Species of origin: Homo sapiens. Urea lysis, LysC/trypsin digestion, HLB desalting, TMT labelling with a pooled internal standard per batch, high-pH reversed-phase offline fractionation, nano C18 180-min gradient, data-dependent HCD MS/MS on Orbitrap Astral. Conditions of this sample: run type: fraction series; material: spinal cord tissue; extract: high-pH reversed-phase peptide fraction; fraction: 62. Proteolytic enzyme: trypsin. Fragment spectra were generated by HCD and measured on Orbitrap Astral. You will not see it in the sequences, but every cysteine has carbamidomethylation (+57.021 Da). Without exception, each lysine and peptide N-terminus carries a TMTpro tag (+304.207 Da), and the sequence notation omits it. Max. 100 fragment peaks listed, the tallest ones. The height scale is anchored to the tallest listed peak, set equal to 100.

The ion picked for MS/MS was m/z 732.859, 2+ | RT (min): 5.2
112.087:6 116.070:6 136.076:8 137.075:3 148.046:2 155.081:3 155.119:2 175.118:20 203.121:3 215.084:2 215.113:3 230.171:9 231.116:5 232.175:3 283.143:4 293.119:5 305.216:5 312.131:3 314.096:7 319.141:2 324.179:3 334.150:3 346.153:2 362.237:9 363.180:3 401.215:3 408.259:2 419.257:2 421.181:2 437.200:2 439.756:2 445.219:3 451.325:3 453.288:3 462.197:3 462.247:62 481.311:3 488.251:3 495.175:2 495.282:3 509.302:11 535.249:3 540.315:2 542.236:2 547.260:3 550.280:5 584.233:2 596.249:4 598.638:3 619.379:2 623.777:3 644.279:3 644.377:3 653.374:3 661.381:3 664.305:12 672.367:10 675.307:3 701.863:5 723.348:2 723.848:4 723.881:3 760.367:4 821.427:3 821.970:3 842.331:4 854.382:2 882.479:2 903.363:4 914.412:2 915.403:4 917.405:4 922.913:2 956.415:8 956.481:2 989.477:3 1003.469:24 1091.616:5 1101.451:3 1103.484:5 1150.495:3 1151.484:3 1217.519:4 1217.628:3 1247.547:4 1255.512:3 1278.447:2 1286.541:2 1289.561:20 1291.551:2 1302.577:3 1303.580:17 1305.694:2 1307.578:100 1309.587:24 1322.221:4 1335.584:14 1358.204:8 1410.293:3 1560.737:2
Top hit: GFYESDVMGR, firm, 99%
Elemental formula: C58[13C]7H98N14[15N]2O20S
Share of listed intensity explained: 32%
Backbone bonds with an ion: 7 of 9
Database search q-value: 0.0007
Source protein: Alpha-2-macroglobulin (A2M, P01023)
Protein positions: 706-715
Species: Homo sapiens
Peptide ends: one end was not made by the enzyme
Residues whose order the peaks leave open: S5-D6, M8-G9
Annotation: 112.087 -> immonium R-NH3, 136.076 -> immonium Y, 175.118 -> y1, 215.113 -> y2-NH3, 305.216 -> whole tag, 346.153 -> y3-NH3, 362.237 -> b1, 363.180 -> y3, 445.219 -> y4-NH3, 462.247 -> y4, 481.311 -> a2, 509.302 -> b2, 644.377 -> a3, 664.305 -> y6, 672.367 -> b3, 723.848 -> prec-H2O²⁺, 956.415 -> y8, 1003.469 -> b6, 1103.484 -> y9